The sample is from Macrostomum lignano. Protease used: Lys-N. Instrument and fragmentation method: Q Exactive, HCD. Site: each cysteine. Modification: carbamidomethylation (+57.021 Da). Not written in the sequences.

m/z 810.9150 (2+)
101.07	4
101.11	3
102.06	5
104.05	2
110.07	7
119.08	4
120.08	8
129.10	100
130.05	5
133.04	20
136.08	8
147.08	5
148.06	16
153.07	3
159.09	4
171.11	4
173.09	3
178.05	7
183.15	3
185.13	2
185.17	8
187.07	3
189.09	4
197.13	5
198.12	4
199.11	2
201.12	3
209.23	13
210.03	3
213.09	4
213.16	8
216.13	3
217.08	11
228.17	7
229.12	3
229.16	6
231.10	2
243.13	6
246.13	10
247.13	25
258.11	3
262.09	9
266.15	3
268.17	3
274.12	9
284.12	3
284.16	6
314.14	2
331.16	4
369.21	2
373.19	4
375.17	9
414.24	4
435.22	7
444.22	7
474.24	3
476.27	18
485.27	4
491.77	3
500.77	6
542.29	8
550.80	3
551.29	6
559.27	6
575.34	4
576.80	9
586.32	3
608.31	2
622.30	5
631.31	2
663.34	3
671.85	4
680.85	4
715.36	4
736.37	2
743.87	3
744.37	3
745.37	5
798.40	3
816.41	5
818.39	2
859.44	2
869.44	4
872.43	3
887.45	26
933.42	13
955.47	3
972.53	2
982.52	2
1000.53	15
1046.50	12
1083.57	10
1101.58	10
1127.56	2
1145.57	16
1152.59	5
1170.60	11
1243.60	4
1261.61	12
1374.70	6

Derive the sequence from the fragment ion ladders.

The precursor ion (m/z 810.9150, charge 2+) has a neutral mass of 1619.815 Da.

b series from the N-terminal end, starting value H+ (1.007):
b2 228.17: +227.16 = a gap that fits K + V (order open)
b? 414.24: +186.07 = a gap that fits W, or A + D, or E + G (order open)
b? 485.27: +71.03 = A
b? 586.32: +101.05 = T
b? 715.36: +129.04 = E
b? 816.41: +101.05 = T
b? 887.45: +71.04 = A
b? 1000.53: +113.08 = L/I
b? 1101.58: +101.05 = T
b? 1261.61: +160.03 = C(+57.02)
b? 1374.70: +113.09 = L/I
Delta mass, final b ion to full peptide (MH+ minus water): 228.11 = a gap that fits D + L/I, or E + V, or M + P (order open)

From these steps alone: {227.16}{186.07}ATETALTCL{228.11}. L stands for leucine or isoleucine, which have the same mass.

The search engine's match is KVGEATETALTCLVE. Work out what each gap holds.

- KV: calculated 227.163, observed 227.16
- GE: calculated 186.064, observed 186.07
- VE: calculated 228.111, observed 228.11
Its calculated mass is 1619.808 Da, and the precursor gives 1619.815.

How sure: very strong, 99%
Annotated peaks: 101.11: a1+, 102.06: immonium E, 130.05: y1-H2O+, 133.04: immonium C(cam), 148.06: y1+, 228.17: b2+, 229.12: y2-H2O+, 247.13: y2+, 258.11: int(GEA), 268.17: b3-NH3+, 373.19: int(CLV), 375.17: int(LTC), 414.24: b4+, 435.22: b9-H2O++, 444.22: b9++, 474.24: int(TCLV), 485.27: b5+, 491.77: b10-H2O++, 500.77: b10++, 542.29: b11-H2O++, 551.29: b11++, 586.32: b6+, 622.30: b12-H2O++, 631.31: b12++, 715.36: b7+, 798.40: b8-H2O+, 816.41: b8+, 869.44: b9-H2O+, 887.45: b9+, 972.53: a10+, 982.52: b10-H2O+, 1000.53: b10+, 1083.57: b11-H2O+, 1101.58: b11+, 1243.60: b12-H2O+, 1261.61: b12+, 1374.70: b13+
Looks chimeric with: KSDLDSTADLVKSEL, charge 2, m/z 810.92; its peaks: 216.13: b2+, 331.16: b3+, 476.27: y4+, 559.27: b5+, 575.34: y5+, 818.39: b8+, 933.42: b9+, 1046.50: b10+, 1145.57: b11+